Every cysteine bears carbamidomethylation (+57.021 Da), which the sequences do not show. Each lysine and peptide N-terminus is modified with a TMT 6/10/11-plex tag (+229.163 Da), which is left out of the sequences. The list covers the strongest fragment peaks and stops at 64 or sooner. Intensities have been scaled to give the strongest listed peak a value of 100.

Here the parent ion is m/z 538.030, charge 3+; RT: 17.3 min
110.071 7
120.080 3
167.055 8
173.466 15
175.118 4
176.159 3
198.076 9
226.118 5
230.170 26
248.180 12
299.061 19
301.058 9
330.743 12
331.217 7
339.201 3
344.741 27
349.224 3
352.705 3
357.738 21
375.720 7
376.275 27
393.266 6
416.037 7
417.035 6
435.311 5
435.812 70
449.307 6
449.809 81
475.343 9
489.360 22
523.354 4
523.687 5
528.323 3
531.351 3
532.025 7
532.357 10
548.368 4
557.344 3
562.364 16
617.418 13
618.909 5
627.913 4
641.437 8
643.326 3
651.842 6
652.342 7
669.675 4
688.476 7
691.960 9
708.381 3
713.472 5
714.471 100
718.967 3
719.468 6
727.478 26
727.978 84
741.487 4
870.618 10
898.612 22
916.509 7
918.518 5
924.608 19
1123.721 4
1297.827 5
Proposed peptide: TKPIPQLK
How sure: high
Runners-up: nothing close
PTMs: only the fixed ones | Chemical formula: C67[13C]12H137N14[15N]3O17 | Bond coverage: 7 of 7 | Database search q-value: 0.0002 | Measured neutral mass: 1611.068 Da | Stretches of unproven order: none
Ions assigned:
110.071 7 unassigned
120.080 3 unassigned
167.055 8 unassigned
173.466 15 unassigned
175.118 4 unassigned
176.159 3 unassigned
198.076 9 unassigned
226.118 5 PQ internal
230.170 26 tag ion
248.180 12 unassigned
299.061 19 unassigned
301.058 9 unassigned
330.743 12 unassigned
331.217 7 b1+
339.201 3 IPQ internal
344.741 27 b2++
349.224 3 y4-NH3++
352.705 3 unassigned
357.738 21 y4++
375.720 7 unassigned
376.275 27 y1+
393.266 6 b3++
416.037 7 unassigned
417.035 6 unassigned
435.311 5 unassigned
435.812 70 unassigned
449.307 6 unassigned
449.809 81 b4++
475.343 9 unassigned
489.360 22 y2+
523.354 4 unassigned
523.687 5 unassigned
528.323 3 unassigned
531.351 3 unassigned
532.025 7 prec-H2O+++
532.357 10 prec-NH3+++
548.368 4 unassigned
557.344 3 unassigned
562.364 16 b6++
617.418 13 y3+
618.909 5 b7++
627.913 4 unassigned
641.437 8 y7++
643.326 3 unassigned
651.842 6 unassigned
652.342 7 unassigned
669.675 4 unassigned
688.476 7 b2+
691.960 9 unassigned
708.381 3 unassigned
713.472 5 unassigned
714.471 100 y4+
718.967 3 unassigned
719.468 6 unassigned
727.478 26 unassigned
727.978 84 unassigned
741.487 4 unassigned
870.618 10 a4+
898.612 22 b4+
916.509 7 unassigned
918.518 5 unassigned
924.608 19 y6+
1123.721 4 b6+
1297.827 5 unassigned

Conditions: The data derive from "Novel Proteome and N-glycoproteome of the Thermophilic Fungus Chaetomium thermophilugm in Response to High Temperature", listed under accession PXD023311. Biological source: Thermochaetoides thermophila. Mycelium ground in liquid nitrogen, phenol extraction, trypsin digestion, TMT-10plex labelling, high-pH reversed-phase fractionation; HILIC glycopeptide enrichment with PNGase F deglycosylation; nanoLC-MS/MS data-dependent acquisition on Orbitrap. The sample: strain: CGMCC 3.17990; material: mycelium; medium: CCM medium; time: 3 days growth; temperature: 30, 50 and 55 °C mixed in one TMT set; fraction: 15. Proteolytic enzyme: trypsin. Instrument: Q Exactive Plus; fragmentation: HCD.